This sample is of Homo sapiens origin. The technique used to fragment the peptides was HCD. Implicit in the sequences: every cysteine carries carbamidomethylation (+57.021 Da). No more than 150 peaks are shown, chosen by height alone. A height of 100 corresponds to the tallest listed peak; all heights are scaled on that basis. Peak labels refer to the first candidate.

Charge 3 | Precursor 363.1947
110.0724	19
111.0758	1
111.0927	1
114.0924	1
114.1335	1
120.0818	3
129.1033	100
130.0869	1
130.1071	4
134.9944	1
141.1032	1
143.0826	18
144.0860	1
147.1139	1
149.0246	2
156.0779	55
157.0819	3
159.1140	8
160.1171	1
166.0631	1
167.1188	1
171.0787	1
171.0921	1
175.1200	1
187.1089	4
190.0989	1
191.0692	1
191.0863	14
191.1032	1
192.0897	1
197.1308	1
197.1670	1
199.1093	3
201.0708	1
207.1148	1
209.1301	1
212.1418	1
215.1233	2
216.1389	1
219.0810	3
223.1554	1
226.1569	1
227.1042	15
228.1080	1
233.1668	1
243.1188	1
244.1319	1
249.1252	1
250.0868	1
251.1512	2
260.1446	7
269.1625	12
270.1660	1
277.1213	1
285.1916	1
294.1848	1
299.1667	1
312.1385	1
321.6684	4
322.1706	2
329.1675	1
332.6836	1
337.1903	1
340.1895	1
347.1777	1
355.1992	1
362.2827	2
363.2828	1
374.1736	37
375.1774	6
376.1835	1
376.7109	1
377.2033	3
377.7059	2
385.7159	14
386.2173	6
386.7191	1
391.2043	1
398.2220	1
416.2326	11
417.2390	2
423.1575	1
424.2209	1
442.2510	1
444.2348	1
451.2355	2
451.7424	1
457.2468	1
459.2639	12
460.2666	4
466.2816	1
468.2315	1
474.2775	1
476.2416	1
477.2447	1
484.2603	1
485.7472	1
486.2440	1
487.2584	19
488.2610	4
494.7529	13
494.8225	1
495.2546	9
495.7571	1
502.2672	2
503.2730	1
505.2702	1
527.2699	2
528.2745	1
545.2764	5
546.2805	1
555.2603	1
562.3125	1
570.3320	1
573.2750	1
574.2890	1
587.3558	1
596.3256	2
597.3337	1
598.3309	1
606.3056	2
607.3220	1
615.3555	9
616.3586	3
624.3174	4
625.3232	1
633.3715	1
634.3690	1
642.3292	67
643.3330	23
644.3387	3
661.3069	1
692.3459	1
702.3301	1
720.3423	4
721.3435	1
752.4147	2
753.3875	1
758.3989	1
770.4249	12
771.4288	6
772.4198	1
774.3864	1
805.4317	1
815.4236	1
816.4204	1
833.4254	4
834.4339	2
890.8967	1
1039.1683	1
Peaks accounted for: y1 at 156.08, y2 at 269.16, y3 at 416.23, y4 at 545.28, y5 at 642.33, y5^2 at 321.67, y6 at 770.42, y6^2 at 385.72, y7^2 at 451.24, y8^2 at 494.75, b2 at 187.11, y2-H2O at 251.15, y3-H2O at 398.22, y4-H2O at 527.27, y5-H2O at 624.32, y6-H2O at 752.41, y6-H2O^2 at 376.71, y6-NH3^2 at 377.20, y8-H2O^2 at 485.75, a2 at 159.11, internal SM-CO at 191.09, internal PE-CO at 199.11, internal SM-H2O at 201.07, internal SM at 219.08, internal KP at 226.16, internal PE at 227.10, internal EF-CO at 249.13, internal MK at 260.14, internal EF at 277.12, internal SMK-H2O at 329.17, internal KPE-H2O at 337.19, internal SMK at 347.18, internal KPE at 355.20, internal PEF at 374.17, internal MKPE at 486.24, internal PEFL at 487.26, internal KPEF at 502.27, imm H at 110.07, imm F at 120.08, imm H M+1 at 111.08, y1 M+1 at 157.08, a2 M+1 at 160.12, internal SM-CO M+1 at 192.09, internal PE M+1 at 228.11, y2 M+1 at 270.17, y5^2 M+1 at 322.17, internal PEF M+1 at 375.18, internal PEF M+2 at 376.18, y6-NH3^2 M+1 at 377.71, y6^2 M+1 at 386.22, y6^2 M+2 at 386.72, y3 M+1 at 417.24, internal PEFL M+1 at 488.26, y8^2 M+1 at 495.25, y8^2 M+2 at 495.76, internal KPEF M+1 at 503.27, y4-H2O M+1 at 528.27, y4 M+1 at 546.28, y5-H2O M+1 at 625.32, y5 M+1 at 643.33, y5 M+2 at 644.34, y6 M+1 at 771.43
Possible sequences: {"VSMKPEFLH": 0.99}
Modified residues: none; Molecular formula: C50H78N12O13S; Mass error: +8.3 ppm; Protein match: Uridine 5'-monophosphate synthase (UMPS, P11172); Residues: 406-414; Measured neutral mass: 1086.562 Da; Order taken from the database: none